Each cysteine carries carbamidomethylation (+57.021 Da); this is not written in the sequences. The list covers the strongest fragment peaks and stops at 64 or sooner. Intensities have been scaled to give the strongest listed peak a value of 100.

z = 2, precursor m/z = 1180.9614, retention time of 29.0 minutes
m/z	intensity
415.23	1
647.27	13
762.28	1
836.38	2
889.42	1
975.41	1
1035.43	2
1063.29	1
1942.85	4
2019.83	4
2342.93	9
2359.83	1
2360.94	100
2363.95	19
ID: EYEATLEECCAKDDPHACY, 0.60; else something else, 0.40
Neutral mass: 2359.908 Da
Annotation: 647.27 y5, 762.28 y6, 836.38 b7, 2019.83 b17

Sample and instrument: The material is from Arabidopsis thaliana. Conditions of this sample: material: seedlings; time: 10 days; extract: anti-GFP immunoprecipitation. The enzyme used for digestion was trypsin. Which instrument and fragmentation? timsTOF Pro and CID.